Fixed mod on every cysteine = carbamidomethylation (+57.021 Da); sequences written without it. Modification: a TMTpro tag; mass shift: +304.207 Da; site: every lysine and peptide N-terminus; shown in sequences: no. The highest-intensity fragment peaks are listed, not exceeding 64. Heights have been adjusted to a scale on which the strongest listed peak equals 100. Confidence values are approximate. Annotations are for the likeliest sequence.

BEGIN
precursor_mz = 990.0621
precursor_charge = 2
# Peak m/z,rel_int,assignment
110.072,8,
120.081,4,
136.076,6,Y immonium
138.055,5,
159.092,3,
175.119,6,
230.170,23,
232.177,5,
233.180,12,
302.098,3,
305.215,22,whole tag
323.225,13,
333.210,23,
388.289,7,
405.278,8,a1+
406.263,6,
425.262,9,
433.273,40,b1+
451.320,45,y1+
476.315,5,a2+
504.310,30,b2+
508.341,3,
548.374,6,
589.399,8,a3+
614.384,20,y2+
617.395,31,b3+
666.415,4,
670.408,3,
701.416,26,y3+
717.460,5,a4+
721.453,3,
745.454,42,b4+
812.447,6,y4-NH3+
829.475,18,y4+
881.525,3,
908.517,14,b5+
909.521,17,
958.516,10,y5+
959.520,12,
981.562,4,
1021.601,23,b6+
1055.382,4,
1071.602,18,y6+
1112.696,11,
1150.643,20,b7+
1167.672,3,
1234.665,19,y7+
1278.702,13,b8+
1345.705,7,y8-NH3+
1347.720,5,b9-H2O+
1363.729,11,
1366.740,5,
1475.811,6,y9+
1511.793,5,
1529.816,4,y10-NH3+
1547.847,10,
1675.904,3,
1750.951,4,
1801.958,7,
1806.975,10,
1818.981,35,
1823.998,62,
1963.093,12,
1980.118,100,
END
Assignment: QALQYLEQSYK 0.99
PTMs: only the fixed ones
Cleavages seen: 10 of 10
Taxon: Python bivittatus
Residues whose order the peaks leave open: none

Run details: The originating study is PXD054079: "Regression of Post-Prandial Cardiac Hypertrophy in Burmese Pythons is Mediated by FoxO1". Species of origin: Python bivittatus. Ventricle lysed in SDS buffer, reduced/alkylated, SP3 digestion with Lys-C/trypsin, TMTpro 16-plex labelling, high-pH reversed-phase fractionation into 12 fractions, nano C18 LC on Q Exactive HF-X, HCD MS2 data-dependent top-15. Sample conditions: material: heart ventricle tissue; mixed: pooled feeding timepoints (TMT multiplex). Proteins were subjected to digestion with trypsin. Run on Q Exactive HF-X. Processing: isotope clusters collapsed and converted to charge 1; other peaks left as measured.